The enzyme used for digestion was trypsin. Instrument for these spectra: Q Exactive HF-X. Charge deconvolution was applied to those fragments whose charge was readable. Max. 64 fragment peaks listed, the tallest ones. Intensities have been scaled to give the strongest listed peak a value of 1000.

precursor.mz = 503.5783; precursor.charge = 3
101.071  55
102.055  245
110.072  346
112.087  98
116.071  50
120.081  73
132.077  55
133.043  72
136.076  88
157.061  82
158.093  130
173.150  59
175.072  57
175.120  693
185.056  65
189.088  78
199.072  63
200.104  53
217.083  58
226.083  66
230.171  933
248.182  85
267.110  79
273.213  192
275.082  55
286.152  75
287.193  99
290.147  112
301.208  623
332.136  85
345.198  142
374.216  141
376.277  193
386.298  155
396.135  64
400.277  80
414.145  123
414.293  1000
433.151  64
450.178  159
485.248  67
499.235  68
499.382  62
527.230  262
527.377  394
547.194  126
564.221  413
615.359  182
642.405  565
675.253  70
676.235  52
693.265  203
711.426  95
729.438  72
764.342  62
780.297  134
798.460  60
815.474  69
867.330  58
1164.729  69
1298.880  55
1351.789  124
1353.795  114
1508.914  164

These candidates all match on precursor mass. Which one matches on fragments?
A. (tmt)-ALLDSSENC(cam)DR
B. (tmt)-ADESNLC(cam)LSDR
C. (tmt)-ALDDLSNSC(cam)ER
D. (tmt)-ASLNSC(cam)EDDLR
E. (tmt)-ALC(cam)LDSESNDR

A, sequence (tmt)-ALLDSSENC(cam)DR.

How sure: 99%
Peaks accounted for:
414.293 → b_2
230.171 → intact tag
175.120 → y_1
301.208 → b_1
642.405 → b_4
564.221 → y_4
527.377 → b_3
102.055 → immonium E
693.265 → y_5
273.213 → a_1
450.178 → y_3
386.298 → a_2
780.297 → y_6
158.093 → y_1-17
547.194 → y_4-17
290.147 → y_2
112.087 → immonium R-17
711.426 → b_5-18
157.061 → int SS-18
189.088 → int SE-28
729.438 → b_5
133.043 → immonium C(cam)
675.253 → y_5-18
433.151 → y_3-17
199.072 → int SE-18
499.382 → a_3
798.460 → b_6-18
867.330 → y_7
217.083 → int SE
175.072 → int SS
275.082 → int NC(cam)
676.235 → y_5-17